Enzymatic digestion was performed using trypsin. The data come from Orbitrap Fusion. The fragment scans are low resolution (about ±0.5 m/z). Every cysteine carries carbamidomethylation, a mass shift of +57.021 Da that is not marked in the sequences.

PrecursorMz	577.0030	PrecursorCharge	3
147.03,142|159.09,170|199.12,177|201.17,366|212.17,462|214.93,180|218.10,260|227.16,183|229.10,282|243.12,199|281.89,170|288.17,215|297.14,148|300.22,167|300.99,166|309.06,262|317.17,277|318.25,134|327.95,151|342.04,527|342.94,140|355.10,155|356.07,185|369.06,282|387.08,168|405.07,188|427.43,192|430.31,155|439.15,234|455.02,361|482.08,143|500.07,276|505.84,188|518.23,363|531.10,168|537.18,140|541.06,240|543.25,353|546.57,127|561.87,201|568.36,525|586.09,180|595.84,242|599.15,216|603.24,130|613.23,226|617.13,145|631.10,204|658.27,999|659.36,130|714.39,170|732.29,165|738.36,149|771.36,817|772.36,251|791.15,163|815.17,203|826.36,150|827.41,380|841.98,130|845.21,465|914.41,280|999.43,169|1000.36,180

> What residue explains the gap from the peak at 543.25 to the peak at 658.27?
The gap equals 115.02 and corresponds to aspartate (D), which has a residue mass of 115.03.

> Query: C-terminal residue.
Lysine (K).

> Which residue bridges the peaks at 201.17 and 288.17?
Gap: 87.00 | Match: serine (S) | Residue mass: 87.03

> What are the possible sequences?
1. ISSTELVDLLDLLVAK - 99%

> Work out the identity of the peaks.
147.03 [y1]; 218.10 [y2]; 317.17 [y3]; 430.31 [y4]; 543.25 [y5]; 658.27 [y6]; 771.36 [y7]; 999.43 [y9]; 201.17 [b2]; 288.17 [b3]; 518.23 [b5]; 631.10 [b6]; 845.21 [b8]; 613.23 [b6-H2O]; 827.41 [b8-H2O]; 659.36 [y6 iso1]; 772.36 [y7 iso1]

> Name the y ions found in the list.
y1, y2, y3, y4, y5, y6, y7 and y9.

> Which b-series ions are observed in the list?
b2, b3, b5, b6 and b8.